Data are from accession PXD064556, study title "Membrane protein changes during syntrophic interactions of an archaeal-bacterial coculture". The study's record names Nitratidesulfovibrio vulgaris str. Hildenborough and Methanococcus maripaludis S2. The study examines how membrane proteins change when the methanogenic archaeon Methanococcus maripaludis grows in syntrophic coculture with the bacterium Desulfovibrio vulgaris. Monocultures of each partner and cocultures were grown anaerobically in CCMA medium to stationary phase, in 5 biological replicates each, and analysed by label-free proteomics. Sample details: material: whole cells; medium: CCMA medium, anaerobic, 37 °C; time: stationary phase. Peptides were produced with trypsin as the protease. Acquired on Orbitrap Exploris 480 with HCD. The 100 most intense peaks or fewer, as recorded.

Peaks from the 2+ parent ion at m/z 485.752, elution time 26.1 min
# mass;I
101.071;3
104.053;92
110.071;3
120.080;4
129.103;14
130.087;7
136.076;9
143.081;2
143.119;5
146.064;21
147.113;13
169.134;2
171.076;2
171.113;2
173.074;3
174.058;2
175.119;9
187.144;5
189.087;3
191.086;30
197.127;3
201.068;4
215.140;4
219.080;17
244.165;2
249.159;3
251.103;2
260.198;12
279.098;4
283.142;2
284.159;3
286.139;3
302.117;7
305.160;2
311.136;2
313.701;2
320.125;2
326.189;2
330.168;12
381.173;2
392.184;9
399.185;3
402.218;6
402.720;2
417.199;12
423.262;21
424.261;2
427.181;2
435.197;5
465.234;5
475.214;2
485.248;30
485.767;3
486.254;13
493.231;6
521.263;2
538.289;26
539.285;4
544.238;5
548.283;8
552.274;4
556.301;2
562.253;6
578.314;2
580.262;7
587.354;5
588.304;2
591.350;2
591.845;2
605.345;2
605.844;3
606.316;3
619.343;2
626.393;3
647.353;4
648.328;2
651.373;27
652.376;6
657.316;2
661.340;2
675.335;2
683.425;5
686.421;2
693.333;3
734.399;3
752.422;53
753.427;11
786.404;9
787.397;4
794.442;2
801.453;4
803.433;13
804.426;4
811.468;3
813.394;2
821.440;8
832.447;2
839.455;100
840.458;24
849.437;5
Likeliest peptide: MSTLDYLK [firm, 99%]
Chemical formula: C43H71N9O14S | Theoretical neutral mass: 969.4841 Da | Cleavages seen: 7 of 7 | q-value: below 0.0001 | Protein: Endoglucanase (MMP1116, Q6LY75) | Stretches of unproven order: none
Identified fragments:
* 104.053 = Imm-M
* 129.103 = y1-18
* 130.087 = y1-17
* 136.076 = Imm-Y
* 147.113 = y1
* 171.076 = int. ST-18
* 187.144 = int. TL-28
* 189.087 = int. ST
* 191.086 = a2
* 197.127 = int. TL-18
* 201.068 = b2-18
* 215.140 = int. TL
* 219.080 = b2
* 251.103 = int. DY-28
* 260.198 = y2
* 279.098 = int. DY
* 302.117 = b3-18
* 320.125 = b3
* 326.189 = y5^2
* 330.168 = int. TLD
* 392.184 = int. LDY
* 417.199 = int. STLD
* 423.262 = y3
* 424.261 = y3 M+1
* 493.231 = int. TLDY
* 521.263 = y4-17
* 538.289 = y4
* 651.373 = y5
* 652.376 = y5 M+1
* 752.422 = y6
* 753.427 = y6 M+1
* 821.440 = y7-18
* 839.455 = y7
* 840.458 = y7 M+1
Probable second peptide in the scan: RYDIVQGPQLLR (3+, m/z 486.62): y1 175.119, b3 435.197, b4 548.283, b5 647.353, y6 683.425